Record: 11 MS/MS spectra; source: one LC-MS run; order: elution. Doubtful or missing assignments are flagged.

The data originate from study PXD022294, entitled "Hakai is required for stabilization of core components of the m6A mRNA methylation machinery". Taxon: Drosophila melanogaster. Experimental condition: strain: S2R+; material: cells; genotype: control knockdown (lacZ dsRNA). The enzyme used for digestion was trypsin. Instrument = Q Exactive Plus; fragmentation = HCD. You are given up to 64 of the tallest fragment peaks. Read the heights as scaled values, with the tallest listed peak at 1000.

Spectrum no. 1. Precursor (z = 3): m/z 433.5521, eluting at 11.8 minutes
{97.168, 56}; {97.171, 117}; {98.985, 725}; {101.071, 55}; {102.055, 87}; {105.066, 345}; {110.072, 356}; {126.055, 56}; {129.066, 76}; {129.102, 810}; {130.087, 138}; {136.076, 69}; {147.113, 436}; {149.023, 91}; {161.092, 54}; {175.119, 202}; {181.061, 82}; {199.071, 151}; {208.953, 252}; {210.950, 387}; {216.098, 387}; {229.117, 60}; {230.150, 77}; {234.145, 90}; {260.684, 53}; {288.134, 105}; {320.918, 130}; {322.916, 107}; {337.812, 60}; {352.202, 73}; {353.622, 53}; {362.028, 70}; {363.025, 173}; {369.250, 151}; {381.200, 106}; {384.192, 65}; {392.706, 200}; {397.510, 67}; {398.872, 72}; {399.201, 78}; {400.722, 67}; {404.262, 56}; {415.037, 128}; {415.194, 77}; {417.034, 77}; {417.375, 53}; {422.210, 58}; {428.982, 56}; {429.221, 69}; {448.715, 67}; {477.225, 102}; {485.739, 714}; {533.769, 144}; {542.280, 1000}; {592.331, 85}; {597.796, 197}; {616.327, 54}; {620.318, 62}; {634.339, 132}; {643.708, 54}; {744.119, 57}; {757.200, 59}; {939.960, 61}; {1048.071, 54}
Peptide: SQLGENHEKTR
Confidence: more likely than not
Peak annotations: 542.28 y9²⁺, 485.74 y8²⁺, 216.10 b2, 110.07 immonium H, 175.12 y1, 392.71 y6²⁺, 597.80 y10-NH3²⁺, 199.07 b2-NH3, 533.77 y9-NH3²⁺, 477.23 y8-NH3²⁺, 102.06 immonium E, 448.72 y7-NH3²⁺, 384.19 y6-NH3²⁺, 404.26 y3, 101.07 immonium Q

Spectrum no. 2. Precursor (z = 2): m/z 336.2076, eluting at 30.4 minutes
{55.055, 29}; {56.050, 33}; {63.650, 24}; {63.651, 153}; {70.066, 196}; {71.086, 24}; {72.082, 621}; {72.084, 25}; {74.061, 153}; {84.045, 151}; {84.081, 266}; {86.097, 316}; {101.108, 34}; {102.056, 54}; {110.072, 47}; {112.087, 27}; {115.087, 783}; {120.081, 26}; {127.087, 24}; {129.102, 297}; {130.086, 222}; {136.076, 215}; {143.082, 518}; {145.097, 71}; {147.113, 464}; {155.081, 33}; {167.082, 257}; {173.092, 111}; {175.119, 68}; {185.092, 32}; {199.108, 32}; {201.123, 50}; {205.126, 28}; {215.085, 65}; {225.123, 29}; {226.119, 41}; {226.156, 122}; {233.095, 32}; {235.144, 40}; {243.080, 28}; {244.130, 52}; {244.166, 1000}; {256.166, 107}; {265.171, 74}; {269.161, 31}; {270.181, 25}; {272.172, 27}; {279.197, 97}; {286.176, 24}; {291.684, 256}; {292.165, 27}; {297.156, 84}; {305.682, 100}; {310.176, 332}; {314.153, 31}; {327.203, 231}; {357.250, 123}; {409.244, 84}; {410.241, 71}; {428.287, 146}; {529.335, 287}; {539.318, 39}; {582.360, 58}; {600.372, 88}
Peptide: AATAIPK
Confidence: highly likely
Calculated mass: 670.4014 Da | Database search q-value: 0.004 | Order taken from the database: none
Peak annotations: 244.17 y2, 115.09 a2, 143.08 b2, 147.11 y1, 86.10 immonium L/I, 129.10 y1-H2O, 529.34 y5, 84.08 immonium K-NH3, 291.68 y6-H2O²⁺, 327.20 prec-H2O²⁺, 130.09 y1-NH3, 70.07 immonium P, 74.06 immonium T, 428.29 y4, 357.25 y3, 226.16 y2-H2O, 173.09 internal AT, 256.17 y5-H2O²⁺, 600.37 y6, 297.16 b4-H2O, 265.17 y5²⁺, 145.10 internal AT-CO, 410.24 b5-H2O, 582.36 y6-H2O, 244.13 b3, 226.12 b3-H2O, 101.11 immonium K, 155.08 internal AT-H2O, 286.18 internal TAI

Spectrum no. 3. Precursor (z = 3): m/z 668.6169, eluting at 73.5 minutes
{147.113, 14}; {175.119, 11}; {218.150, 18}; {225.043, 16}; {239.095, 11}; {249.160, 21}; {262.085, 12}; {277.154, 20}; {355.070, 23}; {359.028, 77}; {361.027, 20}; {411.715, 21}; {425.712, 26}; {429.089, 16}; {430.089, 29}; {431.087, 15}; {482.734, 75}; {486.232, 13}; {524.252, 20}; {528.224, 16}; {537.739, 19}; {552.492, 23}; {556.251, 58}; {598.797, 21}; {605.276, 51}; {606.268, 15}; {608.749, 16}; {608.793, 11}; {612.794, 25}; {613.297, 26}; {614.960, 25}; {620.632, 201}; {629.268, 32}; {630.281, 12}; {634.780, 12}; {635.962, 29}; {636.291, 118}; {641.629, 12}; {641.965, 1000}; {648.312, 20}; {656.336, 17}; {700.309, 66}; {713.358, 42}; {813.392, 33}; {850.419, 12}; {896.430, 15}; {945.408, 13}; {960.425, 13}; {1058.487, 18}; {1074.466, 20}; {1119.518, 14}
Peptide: no reliable match

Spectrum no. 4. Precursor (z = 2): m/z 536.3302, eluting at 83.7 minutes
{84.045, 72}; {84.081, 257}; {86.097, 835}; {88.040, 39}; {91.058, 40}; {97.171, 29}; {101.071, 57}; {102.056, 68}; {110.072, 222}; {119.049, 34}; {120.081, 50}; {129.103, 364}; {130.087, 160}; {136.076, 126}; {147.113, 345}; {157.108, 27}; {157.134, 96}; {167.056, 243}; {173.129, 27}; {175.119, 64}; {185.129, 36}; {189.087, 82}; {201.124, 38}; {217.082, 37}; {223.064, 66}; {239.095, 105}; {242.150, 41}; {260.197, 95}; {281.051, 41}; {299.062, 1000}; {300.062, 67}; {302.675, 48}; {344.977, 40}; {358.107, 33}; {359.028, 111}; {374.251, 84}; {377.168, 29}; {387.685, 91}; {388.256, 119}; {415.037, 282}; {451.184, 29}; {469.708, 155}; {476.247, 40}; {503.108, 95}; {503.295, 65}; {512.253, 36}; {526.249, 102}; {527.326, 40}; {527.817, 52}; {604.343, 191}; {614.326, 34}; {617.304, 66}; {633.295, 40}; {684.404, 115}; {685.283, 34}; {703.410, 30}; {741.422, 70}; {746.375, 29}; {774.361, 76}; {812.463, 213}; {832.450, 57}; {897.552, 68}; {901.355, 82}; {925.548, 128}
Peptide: RIVSIDGAIK
Confidence: highly likely
Calculated mass: 1070.6448 Da | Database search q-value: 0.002 | Order taken from the database: R1-D6
Peak annotations: 86.10 immonium L/I, 129.10 y1-H2O, 147.11 y1, 84.08 immonium K-NH3, 812.46 b8, 130.09 y1-NH3, 925.55 b9, 388.26 y4, 684.40 b6, 260.20 y2, 741.42 b7, 897.55 a9, 527.82 prec-NH3²⁺, 242.15 internal GAI, 527.33 prec-H2O²⁺, 88.04 immonium D

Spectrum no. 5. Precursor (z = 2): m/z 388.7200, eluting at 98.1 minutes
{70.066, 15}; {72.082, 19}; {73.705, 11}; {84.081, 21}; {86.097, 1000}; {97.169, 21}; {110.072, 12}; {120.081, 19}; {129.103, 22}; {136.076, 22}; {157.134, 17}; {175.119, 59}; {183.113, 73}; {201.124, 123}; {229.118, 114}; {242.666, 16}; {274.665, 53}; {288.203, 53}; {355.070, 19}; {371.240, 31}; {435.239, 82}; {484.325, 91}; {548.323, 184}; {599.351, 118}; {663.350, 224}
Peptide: none found

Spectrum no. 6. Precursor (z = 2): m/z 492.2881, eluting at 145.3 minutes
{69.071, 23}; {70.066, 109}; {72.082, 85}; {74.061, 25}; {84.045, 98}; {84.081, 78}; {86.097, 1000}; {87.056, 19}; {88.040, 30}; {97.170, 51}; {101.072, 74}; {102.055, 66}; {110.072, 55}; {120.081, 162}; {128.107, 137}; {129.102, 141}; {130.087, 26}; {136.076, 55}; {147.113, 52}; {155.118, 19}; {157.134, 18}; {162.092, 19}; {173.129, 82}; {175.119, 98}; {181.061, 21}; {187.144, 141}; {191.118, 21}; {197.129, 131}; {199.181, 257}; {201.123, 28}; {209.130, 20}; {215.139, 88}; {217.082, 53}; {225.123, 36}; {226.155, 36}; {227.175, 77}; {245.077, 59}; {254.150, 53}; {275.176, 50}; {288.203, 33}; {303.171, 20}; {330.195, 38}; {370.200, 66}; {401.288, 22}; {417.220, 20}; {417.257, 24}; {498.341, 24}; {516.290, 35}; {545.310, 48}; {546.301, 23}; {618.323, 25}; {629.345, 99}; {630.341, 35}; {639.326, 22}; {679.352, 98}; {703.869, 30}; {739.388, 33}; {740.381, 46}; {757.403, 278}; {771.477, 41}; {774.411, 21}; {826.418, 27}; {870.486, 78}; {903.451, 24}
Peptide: ILQC(+125.05)ILR
Confidence: almost certain
Calculated mass: 982.5634 Da | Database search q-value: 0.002 | Order taken from the database: none
Peak annotations: 86.10 immonium L/I, 757.40 y5, 199.18 a2, 629.35 y4, 175.12 y1, 84.05 immonium Q-NH3, 679.35 b5-NH3, 870.49 y6, 227.18 b2, 101.07 immonium Q, 740.38 y5-NH3, 288.20 y2, 401.29 y3

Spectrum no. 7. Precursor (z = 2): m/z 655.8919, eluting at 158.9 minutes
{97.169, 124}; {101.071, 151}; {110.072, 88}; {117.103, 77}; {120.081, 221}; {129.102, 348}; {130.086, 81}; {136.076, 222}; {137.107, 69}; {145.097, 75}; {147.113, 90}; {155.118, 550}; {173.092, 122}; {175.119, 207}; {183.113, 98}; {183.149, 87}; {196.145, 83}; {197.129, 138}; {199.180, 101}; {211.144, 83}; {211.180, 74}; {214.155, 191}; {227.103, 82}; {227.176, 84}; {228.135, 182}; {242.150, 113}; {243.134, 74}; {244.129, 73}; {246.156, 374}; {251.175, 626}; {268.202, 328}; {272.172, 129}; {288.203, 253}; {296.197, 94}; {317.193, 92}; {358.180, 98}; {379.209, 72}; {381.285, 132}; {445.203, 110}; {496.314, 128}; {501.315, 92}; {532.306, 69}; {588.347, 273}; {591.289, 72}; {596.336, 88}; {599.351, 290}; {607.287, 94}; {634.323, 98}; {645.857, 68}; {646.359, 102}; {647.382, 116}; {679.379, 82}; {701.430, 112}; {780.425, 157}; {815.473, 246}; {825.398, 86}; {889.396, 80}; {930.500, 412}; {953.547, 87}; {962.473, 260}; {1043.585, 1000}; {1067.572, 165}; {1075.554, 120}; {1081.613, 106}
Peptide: no peptide assigned

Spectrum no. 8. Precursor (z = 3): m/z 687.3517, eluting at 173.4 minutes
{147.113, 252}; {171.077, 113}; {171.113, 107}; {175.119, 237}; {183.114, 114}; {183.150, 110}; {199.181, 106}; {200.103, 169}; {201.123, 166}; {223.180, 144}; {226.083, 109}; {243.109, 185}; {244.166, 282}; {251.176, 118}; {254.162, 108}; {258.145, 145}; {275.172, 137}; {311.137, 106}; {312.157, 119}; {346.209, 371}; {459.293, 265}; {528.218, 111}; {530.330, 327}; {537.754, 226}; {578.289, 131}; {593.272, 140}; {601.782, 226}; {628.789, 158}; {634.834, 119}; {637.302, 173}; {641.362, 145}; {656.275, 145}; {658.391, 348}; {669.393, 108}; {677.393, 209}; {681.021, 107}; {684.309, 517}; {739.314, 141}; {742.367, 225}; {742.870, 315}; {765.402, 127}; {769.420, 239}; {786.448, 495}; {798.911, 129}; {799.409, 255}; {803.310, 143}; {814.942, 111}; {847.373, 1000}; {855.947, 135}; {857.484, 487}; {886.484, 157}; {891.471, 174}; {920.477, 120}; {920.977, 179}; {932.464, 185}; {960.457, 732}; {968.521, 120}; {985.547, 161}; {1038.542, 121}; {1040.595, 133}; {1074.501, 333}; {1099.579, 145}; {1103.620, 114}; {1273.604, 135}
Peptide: RPWEDYLNQAQQALAQK picked at isotope +1
Confidence: highly likely
Calculated mass: 2058.0283 Da | Order taken from the database: R1-P2, W3-D5
Peak annotations: 847.37 b6, 960.46 b7, 684.31 b5, 786.45 y7, 857.48 y8, 346.21 y3, 658.39 y6, 1074.50 b8, 530.33 y5, 459.29 y4, 147.11 y1, 769.42 y7-NH3, 537.75 b8²⁺, 601.78 b9²⁺, 243.11 internal NQ, 932.46 a7, 637.30 b10²⁺, 200.10 internal QA, 985.55 y9, 628.79 b10-NH3²⁺, 258.15 y2-NH3, 641.36 y6-NH3, 1099.58 y10, 593.27 b9-NH3²⁺, 275.17 y2, 1273.60 b10, 968.52 y9-NH3, 254.16 b2

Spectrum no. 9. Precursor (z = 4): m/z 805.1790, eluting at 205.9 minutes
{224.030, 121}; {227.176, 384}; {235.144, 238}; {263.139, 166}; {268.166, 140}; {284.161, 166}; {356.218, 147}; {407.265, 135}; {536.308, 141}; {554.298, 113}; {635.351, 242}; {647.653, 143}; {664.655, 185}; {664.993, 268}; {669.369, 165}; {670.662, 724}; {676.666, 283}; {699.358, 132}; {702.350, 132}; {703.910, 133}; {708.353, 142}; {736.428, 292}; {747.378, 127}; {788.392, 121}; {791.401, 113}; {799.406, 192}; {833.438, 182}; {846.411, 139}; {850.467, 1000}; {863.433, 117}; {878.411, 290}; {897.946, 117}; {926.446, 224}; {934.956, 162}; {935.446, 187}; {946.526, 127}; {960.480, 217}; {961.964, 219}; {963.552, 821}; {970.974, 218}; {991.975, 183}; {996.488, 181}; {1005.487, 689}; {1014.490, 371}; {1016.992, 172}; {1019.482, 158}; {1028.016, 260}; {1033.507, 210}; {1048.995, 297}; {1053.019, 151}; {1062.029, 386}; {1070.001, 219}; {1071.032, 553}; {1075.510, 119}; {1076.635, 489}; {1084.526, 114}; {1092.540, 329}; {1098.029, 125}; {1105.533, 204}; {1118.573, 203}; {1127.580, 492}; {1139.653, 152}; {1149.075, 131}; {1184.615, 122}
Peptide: no confident match

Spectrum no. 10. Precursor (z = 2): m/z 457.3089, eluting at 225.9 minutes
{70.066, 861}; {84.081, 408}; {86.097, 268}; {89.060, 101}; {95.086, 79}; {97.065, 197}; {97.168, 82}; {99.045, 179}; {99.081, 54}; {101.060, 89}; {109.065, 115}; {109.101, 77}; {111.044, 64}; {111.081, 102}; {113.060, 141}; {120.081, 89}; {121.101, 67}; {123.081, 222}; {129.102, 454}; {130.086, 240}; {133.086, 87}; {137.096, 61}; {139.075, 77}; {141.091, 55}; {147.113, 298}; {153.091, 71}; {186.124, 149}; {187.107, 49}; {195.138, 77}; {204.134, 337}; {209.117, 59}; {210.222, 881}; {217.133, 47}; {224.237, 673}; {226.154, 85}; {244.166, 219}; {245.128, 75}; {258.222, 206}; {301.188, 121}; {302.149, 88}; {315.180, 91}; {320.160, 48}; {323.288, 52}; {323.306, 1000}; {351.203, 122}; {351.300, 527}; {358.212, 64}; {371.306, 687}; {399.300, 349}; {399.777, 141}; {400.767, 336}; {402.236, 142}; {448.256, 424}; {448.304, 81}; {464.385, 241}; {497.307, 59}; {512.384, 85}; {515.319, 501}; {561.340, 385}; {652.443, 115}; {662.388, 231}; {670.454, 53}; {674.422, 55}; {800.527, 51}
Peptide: no peptide assigned

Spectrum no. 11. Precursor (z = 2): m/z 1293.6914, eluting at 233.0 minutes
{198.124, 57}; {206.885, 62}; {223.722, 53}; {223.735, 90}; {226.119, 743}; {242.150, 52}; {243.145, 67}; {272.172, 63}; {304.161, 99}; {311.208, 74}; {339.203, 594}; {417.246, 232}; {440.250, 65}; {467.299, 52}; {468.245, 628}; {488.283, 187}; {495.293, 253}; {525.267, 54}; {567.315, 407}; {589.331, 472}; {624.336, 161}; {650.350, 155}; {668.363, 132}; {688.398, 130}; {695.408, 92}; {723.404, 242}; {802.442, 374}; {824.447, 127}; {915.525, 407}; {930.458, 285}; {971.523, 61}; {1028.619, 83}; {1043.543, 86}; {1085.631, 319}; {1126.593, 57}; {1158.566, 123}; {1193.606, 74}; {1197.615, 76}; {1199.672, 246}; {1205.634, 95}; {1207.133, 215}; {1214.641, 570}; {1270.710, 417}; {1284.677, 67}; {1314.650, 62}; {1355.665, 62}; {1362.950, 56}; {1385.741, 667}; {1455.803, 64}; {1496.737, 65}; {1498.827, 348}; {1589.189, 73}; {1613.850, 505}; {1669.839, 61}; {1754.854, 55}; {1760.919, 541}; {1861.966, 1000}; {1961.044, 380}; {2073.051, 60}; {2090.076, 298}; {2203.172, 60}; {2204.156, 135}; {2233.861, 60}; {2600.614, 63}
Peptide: no peptide assigned
Some peaks fit a peptide that may have been co-isolated: GVPQIEVTFDIDANGILNVTALER, 2+, precursor 1292.69. Ions: 304.16 y2, 417.25 y3, 488.28 y4, 495.29 b5, 589.33 y5, 624.34 b6, 688.40 y6, 723.40 b7, 802.44 y7, 824.45 b8, 915.53 y8, 971.52 b9, 1085.63 y10, 1199.67 y11, 1270.71 y12, 1314.65 b12, 1385.74 y13, 1498.83 y14, 1613.85 y15, 1669.84 b16, 1760.92 y16, 1861.97 y17, 1961.04 y18, 2090.08 y19, 2203.17 y20